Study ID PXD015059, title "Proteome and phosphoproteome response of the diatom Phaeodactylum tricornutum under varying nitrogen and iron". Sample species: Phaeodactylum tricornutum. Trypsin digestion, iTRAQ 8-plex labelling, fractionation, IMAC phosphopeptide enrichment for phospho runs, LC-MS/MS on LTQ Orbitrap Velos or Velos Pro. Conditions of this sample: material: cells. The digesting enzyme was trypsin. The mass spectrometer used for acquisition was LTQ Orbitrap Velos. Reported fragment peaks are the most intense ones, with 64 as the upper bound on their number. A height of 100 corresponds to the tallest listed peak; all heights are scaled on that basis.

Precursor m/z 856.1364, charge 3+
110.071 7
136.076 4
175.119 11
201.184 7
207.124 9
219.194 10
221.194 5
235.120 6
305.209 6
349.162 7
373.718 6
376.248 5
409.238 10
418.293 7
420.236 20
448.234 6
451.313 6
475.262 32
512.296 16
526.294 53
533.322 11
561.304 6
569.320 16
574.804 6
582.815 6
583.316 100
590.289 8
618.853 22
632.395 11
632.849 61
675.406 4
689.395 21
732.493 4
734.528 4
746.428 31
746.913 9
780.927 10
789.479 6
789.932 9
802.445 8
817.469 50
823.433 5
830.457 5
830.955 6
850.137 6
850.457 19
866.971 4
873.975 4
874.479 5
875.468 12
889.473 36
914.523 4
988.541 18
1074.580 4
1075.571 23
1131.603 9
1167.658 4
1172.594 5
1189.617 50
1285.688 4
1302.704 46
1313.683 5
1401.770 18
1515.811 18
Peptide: [iTRAQ8plex]-DIVNAPHNVLNSVSLVDTAQR
Confidence in the match: confident
Modified residues: an iTRAQ 8-plex tag on the N-terminus
Elemental formula: C103[13C]7H184N33[15N]O36
Error: +2.2 ppm
Bonds covered: 17 of 20
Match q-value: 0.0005
Protein match: Cytosol aminopeptidase domain-containing protein (PHATRDRAFT_44868, B7FVX8)
Location: 242-262
Species: Phaeodactylum tricornutum
Observed mass: 2565.387 Da
Interpreted peaks: Imm-H at 110.071, y1 at 175.119, internal PH-28 at 207.124, internal PH at 235.120, internal PHN at 349.162, b1 at 420.236, y4 at 475.262, b7^2+ at 526.294, b2 at 533.322, b8-17^2+ at 574.804, b8^2+ at 583.316, y5 at 590.289, b3 at 632.395, b9^2+ at 632.849, b10^2+ at 689.395, b4 at 746.428, b12-18^2+ at 780.927, a5 at 789.479, b12^2+ at 789.932, y7 at 802.445, b5 at 817.469, b13-18^2+ at 830.457, b13-17^2+ at 830.955, precursor-18^3+ at 850.137, precursor-17^3+ at 850.457, b14-18^2+ at 873.975, b14-17^2+ at 874.479, y16^2+ at 875.468, y8 at 889.473, b6 at 914.523, y9 at 988.541, y10 at 1075.571, y11-17 at 1172.594, y11 at 1189.617, y12-17 at 1285.688, y12 at 1302.704, y13 at 1401.770, y14 at 1515.811